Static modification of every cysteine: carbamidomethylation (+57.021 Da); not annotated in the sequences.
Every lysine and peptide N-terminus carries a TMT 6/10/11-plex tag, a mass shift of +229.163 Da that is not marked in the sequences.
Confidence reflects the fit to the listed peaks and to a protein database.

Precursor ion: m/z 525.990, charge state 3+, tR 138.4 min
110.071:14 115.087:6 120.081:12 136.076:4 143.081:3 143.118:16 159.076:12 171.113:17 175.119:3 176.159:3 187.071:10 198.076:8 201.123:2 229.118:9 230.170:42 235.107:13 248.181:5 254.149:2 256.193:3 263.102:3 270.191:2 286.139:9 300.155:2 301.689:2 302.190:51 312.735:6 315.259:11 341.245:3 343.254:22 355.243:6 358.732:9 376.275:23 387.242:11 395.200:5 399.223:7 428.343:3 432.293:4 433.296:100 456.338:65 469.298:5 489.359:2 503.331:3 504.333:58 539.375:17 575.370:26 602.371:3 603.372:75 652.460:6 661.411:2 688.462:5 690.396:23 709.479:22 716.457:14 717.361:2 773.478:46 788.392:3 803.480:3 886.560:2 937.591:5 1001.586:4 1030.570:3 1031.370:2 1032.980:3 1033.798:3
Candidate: ILM[+15.9949]LGLDAAGK (0.99)
Chemical formula: C65[13C]8H128N14[15N]2O19S
Matched intensity: 77%
Cleavages seen: 10 of 10
From protein: ADP-ribosylation factor 6 (Arf6, P62331)
Species: Mus musculus
Order not shown by the fragments: none
Peak annotations: 115.09 (int(AA-CO)) | 143.08 (int(AA)) | 143.12 (int(LG-CO)) | 159.08 (int(DA-CO)) | 171.11 (int(LG)) | 187.07 (int(DA)) | 201.12 (int(LD-CO)) | 229.12 (int(LD)) | 230.17 (intact tag) | 286.14 (int(GLD)) | 300.16 (int(LDA)) | 315.26 (a1) | 343.25 (b1) | 376.28 (y1) | 399.22 (int(LGLD)) | 428.34 (a2) | 433.30 (y2) | 456.34 (b2) | 504.33 (y3) | 539.38 (b3-CH4SO) | 575.37 (y4) | 603.37 (b3) | 652.46 (b4-CH4SO) | 688.46 (a4) | 690.40 (y5) | 709.48 (b5-CH4SO) | 716.46 (b4) | 773.48 (b5) | 803.48 (y6) | 886.56 (b6) | 937.59 (b7-CH4SO) | 1001.59 (b7)

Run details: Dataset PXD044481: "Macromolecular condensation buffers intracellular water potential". Source species: Mus musculus. The digesting enzyme was trypsin. Instrument: Q Exactive; fragmentation: HCD.